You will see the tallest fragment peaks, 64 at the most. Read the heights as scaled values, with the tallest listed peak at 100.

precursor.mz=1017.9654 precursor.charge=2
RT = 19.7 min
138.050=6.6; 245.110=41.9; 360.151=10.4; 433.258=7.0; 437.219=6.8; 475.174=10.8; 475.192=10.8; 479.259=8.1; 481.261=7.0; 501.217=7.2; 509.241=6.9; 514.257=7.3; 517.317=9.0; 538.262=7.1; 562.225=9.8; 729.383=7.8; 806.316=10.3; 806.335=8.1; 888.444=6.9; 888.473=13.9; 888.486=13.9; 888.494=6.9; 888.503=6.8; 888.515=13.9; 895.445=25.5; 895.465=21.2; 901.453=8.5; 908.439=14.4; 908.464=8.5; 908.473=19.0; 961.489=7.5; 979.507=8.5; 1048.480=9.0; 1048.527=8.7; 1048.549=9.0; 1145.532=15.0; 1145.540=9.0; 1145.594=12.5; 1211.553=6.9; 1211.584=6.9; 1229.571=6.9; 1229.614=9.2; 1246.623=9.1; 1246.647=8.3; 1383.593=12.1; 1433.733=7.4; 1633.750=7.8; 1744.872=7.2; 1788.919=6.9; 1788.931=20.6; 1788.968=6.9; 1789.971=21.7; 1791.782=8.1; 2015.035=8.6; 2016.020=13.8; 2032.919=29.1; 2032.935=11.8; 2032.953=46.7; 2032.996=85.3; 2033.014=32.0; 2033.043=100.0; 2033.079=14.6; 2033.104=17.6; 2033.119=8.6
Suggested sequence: SGNLHGGSVVASYPFDDSPE - high
Mods: none; Elemental formula: C88H127N23O33; Theoretical neutral mass: 2033.8967 Da; Error: +9.6 ppm; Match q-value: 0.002; Taxon: Homo sapiens; Precursor neutral mass: 2033.916 Da; Stretches of unproven order: S1-H5, G6-V10, S12-Y13, P14-S18, P19-E20
Fragment assignments:
245.110  y(2)+
806.316  y(7)+
1048.527  b(12)-H2O+
908.464  b(10)+
979.507  b(11)+
961.489  b(11)-H2O+
481.261  b(11)-H2O++
1229.571  b(13)+
509.241  b(5)+
1211.584  b(13)-H2O+

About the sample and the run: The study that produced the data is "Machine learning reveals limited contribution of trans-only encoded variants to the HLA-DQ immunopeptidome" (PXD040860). The sample originates from Homo sapiens. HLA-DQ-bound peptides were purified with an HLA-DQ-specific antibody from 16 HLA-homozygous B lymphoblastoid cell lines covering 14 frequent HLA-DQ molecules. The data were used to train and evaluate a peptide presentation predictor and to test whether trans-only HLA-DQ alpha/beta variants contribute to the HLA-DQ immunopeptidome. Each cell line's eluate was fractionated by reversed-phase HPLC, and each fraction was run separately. The sample: run type: fraction series; strain: IHW09013; material: HLA-homozygous B lymphoblastoid cells; medium: RPMI with 15% fetal bovine serum and sodium pyruvate; extract: HLA-DQ-bound peptides (SPVL3 antibody affinity eluate); fraction: RP-HPLC fraction 21. These peptides were analyzed without prior protease digestion. The data come from TripleTOF 5600.